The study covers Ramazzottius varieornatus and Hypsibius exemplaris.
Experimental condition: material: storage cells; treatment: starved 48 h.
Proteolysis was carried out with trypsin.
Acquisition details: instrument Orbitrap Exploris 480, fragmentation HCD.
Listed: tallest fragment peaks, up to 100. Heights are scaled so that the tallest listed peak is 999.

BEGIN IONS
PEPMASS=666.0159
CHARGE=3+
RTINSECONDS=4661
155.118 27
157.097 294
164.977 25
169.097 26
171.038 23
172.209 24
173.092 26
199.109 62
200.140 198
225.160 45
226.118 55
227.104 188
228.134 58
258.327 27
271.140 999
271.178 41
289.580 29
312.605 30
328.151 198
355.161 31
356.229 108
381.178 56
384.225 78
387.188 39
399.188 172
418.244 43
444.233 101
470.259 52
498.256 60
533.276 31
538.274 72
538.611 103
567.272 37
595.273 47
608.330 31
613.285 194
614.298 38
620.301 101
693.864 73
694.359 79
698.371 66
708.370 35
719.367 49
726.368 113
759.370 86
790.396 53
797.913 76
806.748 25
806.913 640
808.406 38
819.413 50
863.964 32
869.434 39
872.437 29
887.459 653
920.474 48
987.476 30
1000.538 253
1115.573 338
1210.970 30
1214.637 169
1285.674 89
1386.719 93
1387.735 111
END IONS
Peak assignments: {"418.244": "y3+", "620.301": "y5+", "719.367": "y6+", "790.396": "y7+", "887.459": "y8+", "444.233": "y8++", "1000.538": "y9+", "1115.573": "y10+", "1214.637": "y11+", "1285.674": "y12+", "1386.719": "y13+", "693.864": "y13++", "806.913": "y15++", "920.474": "y17++", "157.097": "b2+", "271.140": "b3+", "384.225": "b4+", "387.188": "y7-NH3++", "797.913": "y15-H2O++", "356.229": "a4+", "169.097": "int(PA)", "173.092": "int(TA)", "199.109": "int(PE-CO)", "200.140": "int(NL-CO)", "227.104": "int(PE)", "228.134": "int(NL)", "328.151": "int(PET)", "399.188": "int(PETA)", "498.256": "int(PETAV)", "613.285": "int(PETAVD)"}
Top candidate: GVNLPETAVDLPAVSDRDK (99%)
Chemical formula: C85H142N24O31
Calculated monoisotopic mass: 1995.0273 Da
Error: -0.7 ppm
Matched intensity: 78%
Bond coverage: 13 of 18
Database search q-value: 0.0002
Source protein: Pyruvate kinase (RvY_03701-1, A0A1D1UUN2)
Neutral mass: 1995.026 Da